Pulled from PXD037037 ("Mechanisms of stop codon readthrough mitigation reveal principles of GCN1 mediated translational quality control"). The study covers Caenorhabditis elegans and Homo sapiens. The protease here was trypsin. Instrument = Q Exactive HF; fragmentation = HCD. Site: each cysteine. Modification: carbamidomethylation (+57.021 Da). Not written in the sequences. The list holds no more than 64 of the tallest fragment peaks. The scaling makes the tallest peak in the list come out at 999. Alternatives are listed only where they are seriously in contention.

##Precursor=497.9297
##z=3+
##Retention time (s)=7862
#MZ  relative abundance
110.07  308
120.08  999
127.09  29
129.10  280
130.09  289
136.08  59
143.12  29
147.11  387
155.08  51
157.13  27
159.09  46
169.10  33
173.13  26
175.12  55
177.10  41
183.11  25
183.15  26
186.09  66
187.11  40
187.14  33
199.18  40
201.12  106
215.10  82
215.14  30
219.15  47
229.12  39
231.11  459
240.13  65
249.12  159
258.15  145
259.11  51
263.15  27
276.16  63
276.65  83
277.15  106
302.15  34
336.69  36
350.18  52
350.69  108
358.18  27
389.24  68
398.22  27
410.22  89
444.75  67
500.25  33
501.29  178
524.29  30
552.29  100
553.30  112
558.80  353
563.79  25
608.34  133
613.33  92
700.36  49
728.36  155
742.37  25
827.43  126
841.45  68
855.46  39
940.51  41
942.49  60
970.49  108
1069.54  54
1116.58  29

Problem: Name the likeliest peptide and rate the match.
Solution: {"EFVDLLRDDLEK": "99%"}

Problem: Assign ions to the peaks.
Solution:
120.08,Imm-F
129.10,y1-H2O+
130.09,y1-NH3+
147.11,y1+
187.11,VD-CO internal
201.12,DL-CO internal
215.10,VD internal
229.12,DL internal
249.12,a2+
258.15,y2-H2O+
259.11,b2-H2O+
276.16,y2+
358.18,b3-H2O+
389.24,y3+
444.75,y7++
500.25,LRDD internal
501.29,y8++
558.80,y9++
608.34,y10++
1116.58,y9+

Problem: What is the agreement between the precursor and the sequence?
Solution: The m/z calculates to 497.9278, so the error is +3.7 ppm.

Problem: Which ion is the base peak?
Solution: Identity of m/z 120.08: Imm-F - the immonium ion of phenylalanine.

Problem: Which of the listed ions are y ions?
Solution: y1, y2, y3, y7, y8, y9 and y10.